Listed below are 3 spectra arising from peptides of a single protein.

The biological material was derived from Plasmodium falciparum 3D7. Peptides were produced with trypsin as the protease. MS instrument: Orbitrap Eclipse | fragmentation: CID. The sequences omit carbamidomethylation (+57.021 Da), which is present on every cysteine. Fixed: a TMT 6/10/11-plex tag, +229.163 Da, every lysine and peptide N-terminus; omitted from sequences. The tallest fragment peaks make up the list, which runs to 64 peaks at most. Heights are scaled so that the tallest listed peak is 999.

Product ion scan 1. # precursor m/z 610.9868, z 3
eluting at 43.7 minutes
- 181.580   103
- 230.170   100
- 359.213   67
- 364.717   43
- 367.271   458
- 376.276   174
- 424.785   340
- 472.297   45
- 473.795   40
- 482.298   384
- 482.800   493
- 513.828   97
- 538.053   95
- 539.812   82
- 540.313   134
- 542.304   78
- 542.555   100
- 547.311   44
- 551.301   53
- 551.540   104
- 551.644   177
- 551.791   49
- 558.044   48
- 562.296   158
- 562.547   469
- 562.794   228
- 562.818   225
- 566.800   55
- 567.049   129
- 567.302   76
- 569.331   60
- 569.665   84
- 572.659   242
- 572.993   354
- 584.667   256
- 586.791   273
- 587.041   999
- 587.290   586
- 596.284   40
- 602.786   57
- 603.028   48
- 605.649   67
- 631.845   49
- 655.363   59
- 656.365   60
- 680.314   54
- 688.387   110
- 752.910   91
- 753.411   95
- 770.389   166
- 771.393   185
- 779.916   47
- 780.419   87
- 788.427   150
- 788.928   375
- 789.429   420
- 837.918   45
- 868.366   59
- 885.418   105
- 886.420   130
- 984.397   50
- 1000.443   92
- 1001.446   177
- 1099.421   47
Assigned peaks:
- 376.276: y1
- 367.271: y2^2+
- 424.785: y3^2+
- 482.298: y4^2+
- 539.812: y5^2+
- 359.213: b1
- 472.297: b2
- 868.366: b5
- 655.363: b4-H3PO4
- 770.389: b5-H3PO4
- 885.418: b6-H3PO4
- 1000.443: b7-H3PO4
- 230.170: tag ion
Hits: {"ELNS[Phospho]DDDKK": 0.99}

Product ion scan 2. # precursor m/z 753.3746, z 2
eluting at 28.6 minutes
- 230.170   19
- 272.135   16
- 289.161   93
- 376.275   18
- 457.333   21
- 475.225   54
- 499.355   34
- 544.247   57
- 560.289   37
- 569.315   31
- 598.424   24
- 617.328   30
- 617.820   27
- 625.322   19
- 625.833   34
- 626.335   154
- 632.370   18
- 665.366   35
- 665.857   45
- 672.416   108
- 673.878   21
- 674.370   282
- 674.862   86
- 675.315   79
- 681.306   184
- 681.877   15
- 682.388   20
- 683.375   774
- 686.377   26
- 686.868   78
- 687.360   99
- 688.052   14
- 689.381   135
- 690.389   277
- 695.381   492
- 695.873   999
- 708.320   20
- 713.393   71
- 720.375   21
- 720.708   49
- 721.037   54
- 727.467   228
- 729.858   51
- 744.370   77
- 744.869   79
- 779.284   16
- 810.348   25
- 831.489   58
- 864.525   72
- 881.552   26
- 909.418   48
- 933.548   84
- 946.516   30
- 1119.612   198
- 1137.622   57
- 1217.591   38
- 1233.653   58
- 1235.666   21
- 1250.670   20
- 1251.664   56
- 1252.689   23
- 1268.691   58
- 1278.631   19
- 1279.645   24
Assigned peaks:
- 289.161: y2
- 475.225: y4
- 779.284: y6
- 499.355: b2
- 598.424: b3
- 727.467: b4
- 864.525: b5
- 1217.591: b8
- 272.135: y2-NH3
- 544.247: y5-H3PO4
- 681.306: y6-H3PO4
- 810.348: y7-H3PO4
- 909.418: y8-H3PO4
- 933.548: b6-H3PO4
- 1119.612: b8-H3PO4
- 1233.653: b9-H3PO4
- 617.328: b9-H3PO4^2+
- 744.370: p-H2O^2+
- 230.170: tag ion
- 744.869: p-H2O^2+ 13C
Hits: {"LRVEHS[Phospho]GENR": 0.99}

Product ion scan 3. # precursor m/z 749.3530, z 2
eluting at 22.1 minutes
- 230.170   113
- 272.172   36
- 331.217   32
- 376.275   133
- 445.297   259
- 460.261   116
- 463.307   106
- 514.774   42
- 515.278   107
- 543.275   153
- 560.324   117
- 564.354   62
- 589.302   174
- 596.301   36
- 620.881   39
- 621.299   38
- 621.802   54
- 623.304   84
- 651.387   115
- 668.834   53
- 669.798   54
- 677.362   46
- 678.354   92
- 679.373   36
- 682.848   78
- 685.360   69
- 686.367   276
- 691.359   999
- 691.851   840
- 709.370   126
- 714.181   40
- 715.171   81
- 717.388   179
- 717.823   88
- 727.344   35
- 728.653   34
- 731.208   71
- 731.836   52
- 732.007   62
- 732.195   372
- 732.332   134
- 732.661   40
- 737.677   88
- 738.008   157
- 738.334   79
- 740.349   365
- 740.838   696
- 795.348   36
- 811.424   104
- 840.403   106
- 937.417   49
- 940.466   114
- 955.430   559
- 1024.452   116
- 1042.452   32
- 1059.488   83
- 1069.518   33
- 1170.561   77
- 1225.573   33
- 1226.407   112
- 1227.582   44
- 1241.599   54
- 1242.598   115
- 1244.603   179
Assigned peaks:
- 376.275: y1
- 543.275: y2
- 331.217: b1
- 460.261: b2
- 589.302: b3
- 840.403: b5
- 955.430: b6
- 445.297: y2-H3PO4
- 560.324: y3-H3PO4
- 811.424: y5-H3PO4
- 940.466: y6-H3PO4
- 1069.518: y7-H3PO4
- 937.417: b6-H2O
- 1024.452: b7-H3PO4
- 740.349: p-H2O^2+
- 740.838: p-NH3^2+
- 230.170: tag ion
Hits: {"TEENHDS[Phospho]K": 0.99}

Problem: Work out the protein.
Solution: Serine/arginine-rich splicing factor 4 (PF3D7_1022400, Q8IJI0).

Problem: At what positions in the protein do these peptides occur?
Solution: LRVEHSGENR (81-90), ELNSDDDKK (374-382), TEENHDSK (471-478).

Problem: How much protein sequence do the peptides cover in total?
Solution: A total of 27 of 538 residues (5%).